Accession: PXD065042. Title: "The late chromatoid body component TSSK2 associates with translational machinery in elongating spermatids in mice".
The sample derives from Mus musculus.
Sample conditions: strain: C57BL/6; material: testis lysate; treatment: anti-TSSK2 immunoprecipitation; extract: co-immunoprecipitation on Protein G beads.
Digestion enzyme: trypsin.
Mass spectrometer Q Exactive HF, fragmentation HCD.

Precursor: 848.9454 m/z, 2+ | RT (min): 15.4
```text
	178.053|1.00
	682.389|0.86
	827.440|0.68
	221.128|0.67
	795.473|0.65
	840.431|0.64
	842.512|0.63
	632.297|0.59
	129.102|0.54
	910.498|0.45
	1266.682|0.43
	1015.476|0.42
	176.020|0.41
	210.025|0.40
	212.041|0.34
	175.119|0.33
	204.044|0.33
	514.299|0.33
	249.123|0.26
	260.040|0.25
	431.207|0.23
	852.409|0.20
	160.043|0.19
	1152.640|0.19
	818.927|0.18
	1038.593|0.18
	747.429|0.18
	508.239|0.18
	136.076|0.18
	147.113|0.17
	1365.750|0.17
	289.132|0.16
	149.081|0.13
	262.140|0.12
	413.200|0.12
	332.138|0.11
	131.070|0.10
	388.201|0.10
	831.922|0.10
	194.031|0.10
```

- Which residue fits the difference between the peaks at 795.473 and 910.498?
  The gap equals 115.025 and corresponds to aspartate (D), which has a residue mass of 115.027.

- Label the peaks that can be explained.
  * 175.119 = y1
* 514.299 = y4
* 682.389 = y6
* 795.473 = y7
* 910.498 = y8
* 1038.593 = y9
* 1152.640 = y10
* 1266.682 = y11
* 1365.750 = y12
* 747.429 = y13^2
* 204.044 = b1
* 332.138 = b2
* 431.207 = b3
* 413.200 = b3-H2O
* 840.431 = prec-NH3^2

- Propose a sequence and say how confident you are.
  (carb)-C(cam)KVNNKDLPAPIER, 90%

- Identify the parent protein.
  Immunoglobulin heavy constant gamma 2A (Ighg2a, P01865), residues 203 to 216; the same sequence is also encoded elsewhere (other genes: 2).

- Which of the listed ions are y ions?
  y1, y4, y6, y7, y8, y9, y10, y11, y12 and y13.